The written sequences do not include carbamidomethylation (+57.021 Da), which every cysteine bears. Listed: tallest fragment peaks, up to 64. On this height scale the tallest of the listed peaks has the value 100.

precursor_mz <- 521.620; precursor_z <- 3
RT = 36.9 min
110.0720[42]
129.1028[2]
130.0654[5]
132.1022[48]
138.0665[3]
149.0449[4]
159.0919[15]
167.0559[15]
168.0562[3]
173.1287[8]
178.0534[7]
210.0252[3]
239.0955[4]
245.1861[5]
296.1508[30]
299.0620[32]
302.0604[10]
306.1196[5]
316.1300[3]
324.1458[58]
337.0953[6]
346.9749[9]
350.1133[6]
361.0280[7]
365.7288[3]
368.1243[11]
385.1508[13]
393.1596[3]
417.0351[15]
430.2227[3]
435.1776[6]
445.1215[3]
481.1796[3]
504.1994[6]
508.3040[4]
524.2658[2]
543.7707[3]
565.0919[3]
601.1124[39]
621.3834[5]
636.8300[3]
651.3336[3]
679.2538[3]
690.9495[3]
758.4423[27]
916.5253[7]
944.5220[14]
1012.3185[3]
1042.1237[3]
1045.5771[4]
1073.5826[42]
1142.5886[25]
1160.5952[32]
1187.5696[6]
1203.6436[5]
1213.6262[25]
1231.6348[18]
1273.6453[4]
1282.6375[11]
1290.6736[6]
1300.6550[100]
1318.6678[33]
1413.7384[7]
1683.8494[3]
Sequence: ITHRIHWESASLL
Assignment confidence: 99%
Calculated mass: 1561.8365 Da
Backbone bonds with an ion: 8 of 12
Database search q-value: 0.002
Source protein: Complement C3 (C3, P01024)
Protein positions: 1307-1319
Observed mass: 1561.838 Da
Annotated peaks:
ion	m/z
H immonium	110.0720
y1	132.1022
W immonium	159.0919
y2	245.1861
int(HW-CO)	296.1508
int(WE)	316.1300
int(HW)	324.1458
b4	508.3040
b5	621.3834
b6	758.4423
a7	916.5253
b7	944.5220
b9-H2O	1142.5886
b9	1160.5952
a10	1203.6436
b10-H2O	1213.6262
b10	1231.6348
a11	1290.6736
b11-H2O	1300.6550
b11	1318.6678
b12-H2O	1413.7384

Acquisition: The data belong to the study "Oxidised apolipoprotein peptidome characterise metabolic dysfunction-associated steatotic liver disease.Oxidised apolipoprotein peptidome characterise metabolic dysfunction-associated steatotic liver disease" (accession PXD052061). Sampled organism(s): Homo sapiens. Prep note: protease digestion skipped. The spectra were recorded on Q Exactive.